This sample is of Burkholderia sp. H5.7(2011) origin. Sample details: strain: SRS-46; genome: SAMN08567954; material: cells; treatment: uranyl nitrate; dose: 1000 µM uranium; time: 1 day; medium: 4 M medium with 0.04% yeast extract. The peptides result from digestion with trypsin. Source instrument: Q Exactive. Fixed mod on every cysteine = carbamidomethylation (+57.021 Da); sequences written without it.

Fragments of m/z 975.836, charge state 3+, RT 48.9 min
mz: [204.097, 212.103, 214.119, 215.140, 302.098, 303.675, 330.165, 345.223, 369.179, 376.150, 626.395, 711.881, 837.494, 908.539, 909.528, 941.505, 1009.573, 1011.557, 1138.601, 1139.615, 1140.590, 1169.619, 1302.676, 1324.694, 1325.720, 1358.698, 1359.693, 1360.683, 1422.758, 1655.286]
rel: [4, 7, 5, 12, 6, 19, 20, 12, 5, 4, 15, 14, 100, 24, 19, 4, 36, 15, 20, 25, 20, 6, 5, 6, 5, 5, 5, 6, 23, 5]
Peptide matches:
1. TIDVGADKPLEALDEGYETAPNPALGLR (probable, 90%)
Elemental formula: C128H205N33O45
Calculated mass: 2924.4767 Da
Intensity explained: 58%
Backbone bonds with an ion: 9 of 27
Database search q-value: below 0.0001
Measured neutral mass: 2924.486 Da
Peak identities: y8+ = 837.494; y10+ = 1009.573; y9+ = 908.539; y11+ = 1138.601; b3+ = 330.165; y6+ = 626.395; y3+ = 345.223; b2+ = 215.140; internal-PN = 212.103; internal-DEG = 302.098; y13+ M+1 = 1359.693; y13+ = 1358.698